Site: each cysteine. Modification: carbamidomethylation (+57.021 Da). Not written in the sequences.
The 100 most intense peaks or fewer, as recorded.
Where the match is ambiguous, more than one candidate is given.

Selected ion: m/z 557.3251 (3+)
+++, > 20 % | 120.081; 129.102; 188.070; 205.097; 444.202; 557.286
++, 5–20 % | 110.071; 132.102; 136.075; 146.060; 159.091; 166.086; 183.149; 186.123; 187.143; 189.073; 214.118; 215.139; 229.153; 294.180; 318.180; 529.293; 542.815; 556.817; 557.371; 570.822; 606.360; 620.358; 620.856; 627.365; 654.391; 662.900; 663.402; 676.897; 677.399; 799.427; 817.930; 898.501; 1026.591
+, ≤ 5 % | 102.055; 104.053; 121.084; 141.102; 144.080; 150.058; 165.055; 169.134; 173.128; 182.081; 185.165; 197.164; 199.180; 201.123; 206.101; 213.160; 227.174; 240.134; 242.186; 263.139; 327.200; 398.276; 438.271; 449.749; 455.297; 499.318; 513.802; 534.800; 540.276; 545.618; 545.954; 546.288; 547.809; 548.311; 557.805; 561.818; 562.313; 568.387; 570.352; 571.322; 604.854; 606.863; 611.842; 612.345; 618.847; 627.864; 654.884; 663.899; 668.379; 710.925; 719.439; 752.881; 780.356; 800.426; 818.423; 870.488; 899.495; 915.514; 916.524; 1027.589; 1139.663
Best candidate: KLGVTANDVKNVIIW [99%]
PTMs: none; Calculated mass: 1668.9563 Da; Mass error: -1.7 ppm; Intensity explained: 27%; Bond coverage: 11 of 14; Measured neutral mass: 1668.953 Da
Ion assignments: [(141.102, "b3-H2O^2"), (159.091, "Imm-W"), (205.097, "y1"), (206.101, "y1 iso1"), (242.186, "b2"), (318.180, "y2"), (327.200, "internal NVI"), (398.276, "b4"), (449.749, "b9^2"), (455.297, "internal KNVI"), (499.318, "b5"), (513.802, "b10^2"), (561.818, "b11-H2O^2"), (562.313, "b11-NH3^2"), (570.352, "b6"), (570.822, "b11^2"), (571.322, "b11^2 iso1"), (611.842, "b12-NH3^2"), (612.345, "b12-NH3^2 iso1"), (620.358, "b12^2"), (620.856, "b12^2 iso1"), (668.379, "b13-NH3^2"), (676.897, "b13^2"), (677.399, "b13^2 iso1"), (799.427, "b8"), (800.426, "b8 iso1"), (898.501, "b9"), (1026.591, "b10"), (1027.589, "b10 iso1")]

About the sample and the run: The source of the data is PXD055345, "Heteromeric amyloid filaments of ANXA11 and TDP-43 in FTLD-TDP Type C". The sample was prepared from Homo sapiens. Conditions of this sample: material: prefrontal cortex, sarkosyl-insoluble filament extract; clinical group: FTLD-TDP type C; extract: sarkosyl-insoluble, chymotrypsin digest; fraction: 4. Proteins were proteolysed with chymotrypsin. Acquired on Q Exactive Plus with HCD.